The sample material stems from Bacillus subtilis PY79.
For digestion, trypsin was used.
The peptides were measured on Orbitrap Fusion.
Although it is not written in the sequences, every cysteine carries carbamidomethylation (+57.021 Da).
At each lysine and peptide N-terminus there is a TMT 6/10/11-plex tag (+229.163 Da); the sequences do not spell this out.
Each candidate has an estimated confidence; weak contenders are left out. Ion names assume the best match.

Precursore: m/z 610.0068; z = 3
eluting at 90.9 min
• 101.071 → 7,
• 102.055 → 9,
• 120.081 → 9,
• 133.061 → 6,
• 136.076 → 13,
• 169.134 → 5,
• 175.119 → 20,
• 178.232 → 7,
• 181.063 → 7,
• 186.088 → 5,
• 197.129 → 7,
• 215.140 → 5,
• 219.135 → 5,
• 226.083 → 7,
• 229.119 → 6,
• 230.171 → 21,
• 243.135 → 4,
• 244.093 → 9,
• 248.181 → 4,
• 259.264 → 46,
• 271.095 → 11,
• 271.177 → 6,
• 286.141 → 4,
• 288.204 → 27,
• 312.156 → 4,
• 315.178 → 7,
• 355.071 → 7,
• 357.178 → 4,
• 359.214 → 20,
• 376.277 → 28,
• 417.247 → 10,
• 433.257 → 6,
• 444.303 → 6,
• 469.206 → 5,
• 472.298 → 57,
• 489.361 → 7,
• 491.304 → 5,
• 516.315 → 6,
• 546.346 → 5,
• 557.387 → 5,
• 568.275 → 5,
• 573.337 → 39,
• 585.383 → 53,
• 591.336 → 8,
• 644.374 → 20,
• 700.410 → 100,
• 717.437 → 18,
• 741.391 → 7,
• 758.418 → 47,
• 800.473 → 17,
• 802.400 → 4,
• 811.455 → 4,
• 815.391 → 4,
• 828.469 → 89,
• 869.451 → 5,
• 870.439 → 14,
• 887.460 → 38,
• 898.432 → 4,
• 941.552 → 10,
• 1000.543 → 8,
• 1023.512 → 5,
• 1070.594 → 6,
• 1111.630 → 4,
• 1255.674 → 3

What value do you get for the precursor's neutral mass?
Mass (neutral) 1826.999 Da, computed as (m/z − 1.00728) × 3.

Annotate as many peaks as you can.
y(1) 175.12; y(2) 288.20; y(3) 417.25; y(4) 516.32; y(5) 573.34; y(6) 644.37; y(7) 758.42; y(8) 887.46; y(9) 1000.54; b(1) 359.21; b(2) 472.30; b(3) 585.38; b(4) 700.41; b(5) 828.47; b(6) 941.55; b(7) 1070.59; b(9) 1255.67; y(2)-17 271.18; y(7)-17 741.39; y(8)-18 869.45; y(8)-17 870.44; a(2) 444.30; a(3) 557.39; a(5) 800.47; internal NA 186.09; internal LE-28 215.14; internal LD 229.12; internal LE 243.14; internal DQ 244.09; internal GVE 286.14; internal LDQ 357.18; immonium Q 101.07; immonium E 102.06; whole tag 230.17

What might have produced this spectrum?
ELLDQLENAGVEIR - 99%

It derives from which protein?
Gamma-glutamyl phosphate reductase (proA, P39821), residues 274 to 287.

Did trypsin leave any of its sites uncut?
No.